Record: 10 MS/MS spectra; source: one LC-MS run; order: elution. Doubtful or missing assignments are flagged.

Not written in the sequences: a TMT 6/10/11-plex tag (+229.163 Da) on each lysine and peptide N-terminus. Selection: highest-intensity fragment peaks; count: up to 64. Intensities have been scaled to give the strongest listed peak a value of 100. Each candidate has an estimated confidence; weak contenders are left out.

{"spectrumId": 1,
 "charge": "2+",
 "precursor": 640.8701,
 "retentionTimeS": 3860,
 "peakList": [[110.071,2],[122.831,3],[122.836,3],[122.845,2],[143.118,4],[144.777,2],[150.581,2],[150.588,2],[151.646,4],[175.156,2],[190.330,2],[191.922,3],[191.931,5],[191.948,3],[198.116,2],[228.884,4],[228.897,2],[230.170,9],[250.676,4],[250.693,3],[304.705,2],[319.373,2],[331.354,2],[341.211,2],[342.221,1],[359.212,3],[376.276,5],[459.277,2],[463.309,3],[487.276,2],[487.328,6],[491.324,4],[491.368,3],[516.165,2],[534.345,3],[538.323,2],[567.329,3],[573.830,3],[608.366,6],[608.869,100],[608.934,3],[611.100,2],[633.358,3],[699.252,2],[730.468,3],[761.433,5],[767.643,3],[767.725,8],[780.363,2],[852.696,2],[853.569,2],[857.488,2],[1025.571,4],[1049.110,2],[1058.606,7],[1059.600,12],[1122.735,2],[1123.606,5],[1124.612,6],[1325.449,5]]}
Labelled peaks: y1 +K = 376.276 | y2 +S = 463.309 | y3 +A = 534.345 | b1 +E = 359.212 | b2 +Q = 487.276 | y5-CH4SO = 730.468 | a2 = 459.277 | precursor-CH4SO++ = 608.869 | intact tag = 230.170
Candidate: EQM[Oxidation]LASK
Confidence: 90%
Competing matches: none in contention
Precursor mass error: +3.5 ppm

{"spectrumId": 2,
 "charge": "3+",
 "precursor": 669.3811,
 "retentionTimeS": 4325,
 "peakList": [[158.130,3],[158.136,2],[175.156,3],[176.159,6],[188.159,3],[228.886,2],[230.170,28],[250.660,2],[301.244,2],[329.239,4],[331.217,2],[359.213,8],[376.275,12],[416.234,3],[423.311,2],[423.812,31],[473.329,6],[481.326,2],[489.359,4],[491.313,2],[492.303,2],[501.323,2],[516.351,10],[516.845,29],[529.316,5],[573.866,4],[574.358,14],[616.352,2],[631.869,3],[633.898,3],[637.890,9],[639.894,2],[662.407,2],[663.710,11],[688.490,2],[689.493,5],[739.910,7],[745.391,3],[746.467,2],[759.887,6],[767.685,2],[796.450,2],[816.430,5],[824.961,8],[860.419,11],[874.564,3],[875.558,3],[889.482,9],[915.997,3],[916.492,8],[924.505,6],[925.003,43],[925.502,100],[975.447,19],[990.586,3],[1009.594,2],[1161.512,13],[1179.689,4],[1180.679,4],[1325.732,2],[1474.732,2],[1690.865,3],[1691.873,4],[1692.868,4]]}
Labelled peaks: y1 +K = 376.275 | y2 +I = 489.359 | y3++ +K = 423.812 | y5++ +AN = 516.351 | y6++ +D = 573.866 | b1 +E = 359.213 | b2 +G = 416.234 | b3 +L = 529.316 | b4 +S = 616.352 | b5 +E = 745.391 | b6 +D = 860.419 | b7 +D = 975.447 | a1 = 331.217 | a3 = 501.323 | precursor-NH3+++ = 663.710 | intact tag = 230.170
Candidate: EGLSEDDANKIK
Confidence: 90%
Competing matches: none in contention
Precursor mass error: -4.3 ppm

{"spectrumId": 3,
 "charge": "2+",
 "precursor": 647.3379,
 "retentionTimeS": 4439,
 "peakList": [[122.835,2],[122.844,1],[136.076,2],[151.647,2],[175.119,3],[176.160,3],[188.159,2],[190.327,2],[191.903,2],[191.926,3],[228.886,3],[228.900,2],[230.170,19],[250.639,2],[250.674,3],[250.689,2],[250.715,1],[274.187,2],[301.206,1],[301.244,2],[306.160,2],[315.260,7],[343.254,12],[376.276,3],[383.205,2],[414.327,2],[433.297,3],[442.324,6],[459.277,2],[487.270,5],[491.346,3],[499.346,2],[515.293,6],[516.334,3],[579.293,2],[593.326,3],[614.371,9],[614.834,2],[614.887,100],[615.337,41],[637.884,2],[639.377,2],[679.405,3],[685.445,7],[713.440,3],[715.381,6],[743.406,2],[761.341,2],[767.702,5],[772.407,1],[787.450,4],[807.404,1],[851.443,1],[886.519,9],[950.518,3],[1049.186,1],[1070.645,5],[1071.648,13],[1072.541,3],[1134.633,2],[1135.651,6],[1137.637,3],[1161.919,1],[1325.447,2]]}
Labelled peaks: y1 +R = 175.119 | y2 +V = 274.187 | y5 +GM[Oxidation]T = 579.293 | y7 +ID = 807.404 | b1 +A = 301.206 | b3 +AD = 487.270 | b5 +ID = 715.381 | b6 +G = 772.407 | y5-CH4SO = 515.293 | y7-CH4SO = 743.406 | a3 = 459.277 | precursor-CH4SO++ = 615.337 | intact tag = 230.170
Candidate: AADIDGM[Oxidation]TVR
Confidence: 90%
Competing matches: none in contention
Precursor mass error: +1.2 ppm

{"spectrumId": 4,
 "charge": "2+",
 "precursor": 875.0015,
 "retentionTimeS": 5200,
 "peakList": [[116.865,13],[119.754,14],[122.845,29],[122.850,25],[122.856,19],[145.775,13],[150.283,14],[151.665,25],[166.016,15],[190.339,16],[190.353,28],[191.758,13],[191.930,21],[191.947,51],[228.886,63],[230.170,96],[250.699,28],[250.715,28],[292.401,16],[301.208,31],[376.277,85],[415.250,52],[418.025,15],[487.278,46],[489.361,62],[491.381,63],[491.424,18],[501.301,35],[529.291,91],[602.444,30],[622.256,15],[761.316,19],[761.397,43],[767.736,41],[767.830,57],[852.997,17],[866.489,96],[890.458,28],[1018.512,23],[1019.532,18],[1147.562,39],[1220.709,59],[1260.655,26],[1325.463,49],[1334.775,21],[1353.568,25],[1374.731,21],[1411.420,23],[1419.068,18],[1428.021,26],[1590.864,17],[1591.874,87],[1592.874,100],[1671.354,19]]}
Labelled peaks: y1 +K = 376.277 | y2 +I = 489.361 | y3 +I = 602.444 | y8 = 1220.709 | b1 +A = 301.208 | b2 +N = 415.250 | b3 +N = 529.291 | b6 +PTY = 890.458 | b7 +Q = 1018.512 | b8 +E = 1147.562 | b9 +I = 1260.655 | a3 = 501.301 | precursor-NH3++ = 866.489 | intact tag = 230.170
Candidate: ANNPTYQEIIK
Confidence: 99%
Competing matches: none in contention
Precursor mass error: +0.6 ppm

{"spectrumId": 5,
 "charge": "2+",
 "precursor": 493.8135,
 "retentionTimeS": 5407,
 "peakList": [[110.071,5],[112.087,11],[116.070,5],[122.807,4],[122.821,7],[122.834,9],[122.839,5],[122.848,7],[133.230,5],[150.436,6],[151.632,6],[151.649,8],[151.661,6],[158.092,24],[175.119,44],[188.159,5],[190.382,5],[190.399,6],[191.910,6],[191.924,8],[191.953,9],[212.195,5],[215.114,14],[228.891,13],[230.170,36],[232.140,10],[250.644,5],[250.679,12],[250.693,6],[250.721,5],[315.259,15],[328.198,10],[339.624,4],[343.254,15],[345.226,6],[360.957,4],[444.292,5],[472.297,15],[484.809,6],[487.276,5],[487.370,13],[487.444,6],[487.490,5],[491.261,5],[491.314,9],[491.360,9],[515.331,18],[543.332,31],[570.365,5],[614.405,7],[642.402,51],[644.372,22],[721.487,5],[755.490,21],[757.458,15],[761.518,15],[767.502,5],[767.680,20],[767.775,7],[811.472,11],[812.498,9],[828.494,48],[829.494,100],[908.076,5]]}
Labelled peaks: y1 +R = 175.119 | y2 +G = 232.140 | y3 +L = 345.226 | y4 +V = 444.292 | y5 +A = 515.331 | y6 +E = 644.372 | b1 +I = 343.254 | b2 +E = 472.297 | b3 +A = 543.332 | b4 +V = 642.402 | b5 +L = 755.490 | y1-NH3 = 158.092 | y2-NH3 = 215.114 | y3-NH3 = 328.198 | a1 = 315.259 | a4 = 614.405 | precursor-H2O++ = 484.809 | immonium R-NH3 = 112.087 | intact tag = 230.170
Candidate: IEAVLGR
Confidence: 99%
Competing matches: none in contention
Precursor mass error: +0.1 ppm

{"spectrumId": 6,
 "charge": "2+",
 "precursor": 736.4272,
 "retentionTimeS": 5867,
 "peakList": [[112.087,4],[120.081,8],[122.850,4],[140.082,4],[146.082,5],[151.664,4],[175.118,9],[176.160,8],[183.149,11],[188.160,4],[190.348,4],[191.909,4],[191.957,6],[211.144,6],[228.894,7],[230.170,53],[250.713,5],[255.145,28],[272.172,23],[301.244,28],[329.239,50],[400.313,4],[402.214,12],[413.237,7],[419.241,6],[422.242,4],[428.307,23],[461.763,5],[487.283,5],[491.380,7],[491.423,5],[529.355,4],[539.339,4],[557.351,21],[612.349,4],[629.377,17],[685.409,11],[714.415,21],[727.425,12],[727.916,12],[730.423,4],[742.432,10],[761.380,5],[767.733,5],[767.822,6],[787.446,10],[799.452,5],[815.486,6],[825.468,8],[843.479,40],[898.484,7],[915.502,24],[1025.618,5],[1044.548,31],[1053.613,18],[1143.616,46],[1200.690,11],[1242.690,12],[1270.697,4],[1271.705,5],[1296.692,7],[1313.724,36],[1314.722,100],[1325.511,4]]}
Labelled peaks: y1 +R = 175.118 | y2 +P = 272.172 | y3 +F = 419.241 | y5 +PI = 629.377 | y6 +T = 730.423 | y7 +G = 787.446 | y8 +Q = 915.502 | y9 +E = 1044.548 | y10 +V = 1143.616 | b1 +V = 329.239 | b2 +V = 428.307 | b3 +E = 557.351 | b4 +Q = 685.409 | b5 +G = 742.432 | b6 +T = 843.479 | b8 +PI = 1053.613 | b9 +F = 1200.690 | y2-NH3 = 255.145 | y3-NH3 = 402.214 | y5-NH3 = 612.349 | y8-NH3 = 898.484 | b3-H2O = 539.339 | b6-H2O = 825.468 | a1 = 301.244 | a2 = 400.313 | a3 = 529.355 | a6 = 815.486 | a8 = 1025.618 | precursor-H2O++ = 727.425 | precursor-NH3++ = 727.916 | PI-CO internal = 183.149 | PI internal = 211.144 | immonium R-NH3 = 112.087 | immonium F = 120.081 | intact tag = 230.170
Candidate: VVEQGTPIFPR
Confidence: 99%
Competing matches: none in contention
Precursor mass error: +0.1 ppm

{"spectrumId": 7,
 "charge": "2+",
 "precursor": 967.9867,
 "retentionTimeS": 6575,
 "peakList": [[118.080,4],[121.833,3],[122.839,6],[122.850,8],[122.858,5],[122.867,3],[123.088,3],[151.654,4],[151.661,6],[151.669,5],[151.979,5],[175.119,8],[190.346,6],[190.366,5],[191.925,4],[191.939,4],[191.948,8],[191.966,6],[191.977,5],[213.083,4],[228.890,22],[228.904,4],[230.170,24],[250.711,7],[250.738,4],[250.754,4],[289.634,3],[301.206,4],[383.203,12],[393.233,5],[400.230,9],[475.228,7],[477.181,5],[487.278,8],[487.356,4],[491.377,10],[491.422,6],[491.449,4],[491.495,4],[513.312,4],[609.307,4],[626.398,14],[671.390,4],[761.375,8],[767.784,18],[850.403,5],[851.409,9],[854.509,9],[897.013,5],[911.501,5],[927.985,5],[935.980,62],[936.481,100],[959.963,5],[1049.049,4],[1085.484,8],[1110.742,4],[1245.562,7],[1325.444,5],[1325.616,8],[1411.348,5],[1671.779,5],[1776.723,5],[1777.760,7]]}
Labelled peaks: y1 +R = 175.119 | y3 +PQ = 400.230 | y4 +I = 513.312 | y5 +L = 626.398 | y7 +LD = 854.509 | b1 +A = 301.206 | y3-NH3 = 383.203 | b10-CH4SO = 1245.562 | precursor-CH4SO++ = 935.980 | intact tag = 230.170 | precursor-CH4SO++ iso1 = 936.481
Candidate: ANSGM[Oxidation]EMDLDLIPQR
Confidence: 50%
Competing matches: ANSGMEM[Oxidation]DLDLIPQR, 40%
The peaks do not settle the modification site.

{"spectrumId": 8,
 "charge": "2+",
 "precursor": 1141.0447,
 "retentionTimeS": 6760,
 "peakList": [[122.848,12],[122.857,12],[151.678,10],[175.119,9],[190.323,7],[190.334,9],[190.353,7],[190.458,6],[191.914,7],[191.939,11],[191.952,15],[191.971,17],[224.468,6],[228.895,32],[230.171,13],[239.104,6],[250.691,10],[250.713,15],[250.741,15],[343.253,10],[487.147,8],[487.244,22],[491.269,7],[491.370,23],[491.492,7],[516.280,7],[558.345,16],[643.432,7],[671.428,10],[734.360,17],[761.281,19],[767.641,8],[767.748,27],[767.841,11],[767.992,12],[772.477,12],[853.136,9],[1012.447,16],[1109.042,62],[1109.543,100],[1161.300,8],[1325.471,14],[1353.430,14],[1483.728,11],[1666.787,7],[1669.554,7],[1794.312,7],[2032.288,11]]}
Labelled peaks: y1 +R = 175.119 | b1 +L = 343.253 | b3 +TN = 558.345 | b4 +I = 671.428 | b5 +T = 772.477 | b11 = 1483.728 | y6-CH4SO = 734.360 | y8-CH4SO = 1012.447 | a4 = 643.432 | precursor-CH4SO++ = 1109.042 | intact tag = 230.171 | precursor-CH4SO++ iso1 = 1109.543
Candidate: LTNITGFNDYDNAM[Oxidation]YQR
Confidence: 90%
Competing matches: none in contention
Precursor mass error: +2.8 ppm

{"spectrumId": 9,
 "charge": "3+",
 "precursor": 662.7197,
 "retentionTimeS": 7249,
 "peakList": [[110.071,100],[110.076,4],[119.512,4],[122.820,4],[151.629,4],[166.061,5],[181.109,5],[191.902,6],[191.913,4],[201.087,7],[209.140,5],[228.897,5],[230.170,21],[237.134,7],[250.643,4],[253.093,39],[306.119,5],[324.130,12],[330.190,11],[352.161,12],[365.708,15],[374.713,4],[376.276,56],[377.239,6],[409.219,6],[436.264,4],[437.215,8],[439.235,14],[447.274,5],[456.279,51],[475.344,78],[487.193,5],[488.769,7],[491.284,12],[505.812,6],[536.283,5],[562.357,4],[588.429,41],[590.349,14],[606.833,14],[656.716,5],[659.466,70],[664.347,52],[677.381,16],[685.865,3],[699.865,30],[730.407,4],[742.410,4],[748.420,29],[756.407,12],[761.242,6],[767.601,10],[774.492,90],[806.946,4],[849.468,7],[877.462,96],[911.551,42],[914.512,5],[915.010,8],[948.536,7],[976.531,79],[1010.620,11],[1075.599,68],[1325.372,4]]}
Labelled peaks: y1 +K = 376.276 | y2 +V = 475.344 | y3 +I = 588.429 | y4 +A = 659.466 | y5 +D = 774.492 | y6 +H = 911.551 | y6++ = 456.279 | y7 +V = 1010.620 | y7++ = 505.812 | b1 +F = 377.239 | b2 +N = 491.284 | b3 +V = 590.349 | b4 +S = 677.381 | b5 +A = 748.420 | b6 +E = 877.462 | b7 +V = 976.531 | b8 +V = 1075.599 | b9++ +H = 606.833 | b10++ +D = 664.347 | b11++ +A = 699.865 | b12++ +I = 756.407 | y6-H2O++ = 447.274 | b5-H2O = 730.407 | a3 = 562.357 | a6 = 849.468 | a7 = 948.536 | precursor-H2O+++ = 656.716 | AE internal = 201.087 | VH-CO internal = 209.140 | VH internal = 237.134 | HD internal = 253.093 | HDA internal = 324.130 | VHD internal = 352.161 | HDAI internal = 437.215 | immonium H = 110.071 | intact tag = 230.170
Candidate: FNVSAEVVHDAIVK
Confidence: 99%
Competing matches: none in contention
Precursor mass error: +1.1 ppm

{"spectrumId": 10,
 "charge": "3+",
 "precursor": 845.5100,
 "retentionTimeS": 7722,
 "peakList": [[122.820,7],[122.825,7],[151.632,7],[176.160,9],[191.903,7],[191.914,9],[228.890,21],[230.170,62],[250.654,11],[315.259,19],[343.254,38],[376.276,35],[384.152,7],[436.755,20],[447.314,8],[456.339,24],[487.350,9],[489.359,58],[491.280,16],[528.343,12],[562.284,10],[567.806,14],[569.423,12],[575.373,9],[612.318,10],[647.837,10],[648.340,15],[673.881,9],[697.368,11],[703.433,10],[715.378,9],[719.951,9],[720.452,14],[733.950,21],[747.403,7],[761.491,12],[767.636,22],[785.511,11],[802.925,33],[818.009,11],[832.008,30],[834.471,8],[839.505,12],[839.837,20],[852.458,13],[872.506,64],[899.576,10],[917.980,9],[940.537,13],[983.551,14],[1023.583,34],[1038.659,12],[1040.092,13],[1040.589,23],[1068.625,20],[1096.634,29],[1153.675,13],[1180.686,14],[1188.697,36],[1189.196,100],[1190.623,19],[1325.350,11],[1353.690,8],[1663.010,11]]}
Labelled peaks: y1 +K = 376.276 | y2 +L = 489.359 | y6 = 872.506 | y6++ = 436.755 | y8 +PV = 1068.625 | y17++ = 983.551 | y18++ +L = 1040.092 | y19++ +I = 1096.634 | b1 +L = 343.254 | b2 +I = 456.339 | b3 +L = 569.423 | b7 = 899.576 | b8++ +R = 528.343 | b12++ = 733.950 | b14 +PV = 1663.010 | b14++ = 832.008 | b18++ = 1023.583 | b8-NH3 = 1038.659 | a1 = 315.259 | precursor-H2O+++ = 839.505 | precursor-NH3+++ = 839.837 | PGND internal = 384.152 | intact tag = 230.170 | y18++ iso1 = 1040.589
Candidate: LILSSGVRPNSLPVPGNDLK
Confidence: 90%
Competing matches: none in contention
Precursor mass error: +3.3 ppm

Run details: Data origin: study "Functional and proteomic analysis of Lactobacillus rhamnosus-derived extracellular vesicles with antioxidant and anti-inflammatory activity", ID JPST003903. Species of origin: Lacticaseibacillus rhamnosus. Sample conditions: strain: BS-Pro-8 (KCTC 15876BP); material: bacterial vesicles (extracellular vesicles and cell-derived vesicles, pooled); method: TMT 6-plex, nano-LC C18, Orbitrap Exploris 480; tmt channels: extracellular vesicles and cell-derived vesicles. Cleavage enzyme: trypsin. The fragmentation method was HCD.